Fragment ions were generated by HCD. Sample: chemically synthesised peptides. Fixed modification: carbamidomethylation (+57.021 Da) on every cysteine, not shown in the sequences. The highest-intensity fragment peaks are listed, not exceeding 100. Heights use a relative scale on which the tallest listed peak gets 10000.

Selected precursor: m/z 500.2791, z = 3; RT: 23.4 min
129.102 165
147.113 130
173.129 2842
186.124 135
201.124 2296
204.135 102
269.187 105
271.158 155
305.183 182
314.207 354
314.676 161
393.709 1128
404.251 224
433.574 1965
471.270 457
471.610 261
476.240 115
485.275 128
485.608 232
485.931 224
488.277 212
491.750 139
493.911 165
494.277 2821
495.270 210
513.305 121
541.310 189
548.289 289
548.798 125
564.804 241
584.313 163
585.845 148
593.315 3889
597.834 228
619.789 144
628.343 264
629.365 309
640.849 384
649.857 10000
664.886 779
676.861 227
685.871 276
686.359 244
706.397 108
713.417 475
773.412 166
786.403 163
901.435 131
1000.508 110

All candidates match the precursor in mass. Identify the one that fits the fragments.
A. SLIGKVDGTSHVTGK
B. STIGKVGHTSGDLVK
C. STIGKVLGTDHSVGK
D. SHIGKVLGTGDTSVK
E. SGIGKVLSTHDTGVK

Option A.

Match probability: 99%
Marked peaks:
  129.102 y1-H2O
  147.113 y1
  173.129 a2
  186.124 y2-H2O
  201.124 b2
  204.135 y2
  271.158 y5++
  305.183 y3
  314.207 b3
  314.676 y6++
  393.709 y8++
  404.251 y4
  433.574 y13+++
  471.270 y14+++
  491.750 y10-H2O++
  494.277 p-H2O+++
  541.310 y5
  548.289 b11++
  564.804 y11++
  584.313 y12-H2O++
  593.315 y12++
  597.834 b12++
  628.343 y6
  640.849 y13-H2O++
  649.857 y13++
  676.861 b14++
  706.397 y14++
  713.417 b7
  786.403 y8
  901.435 y9
  1000.508 y10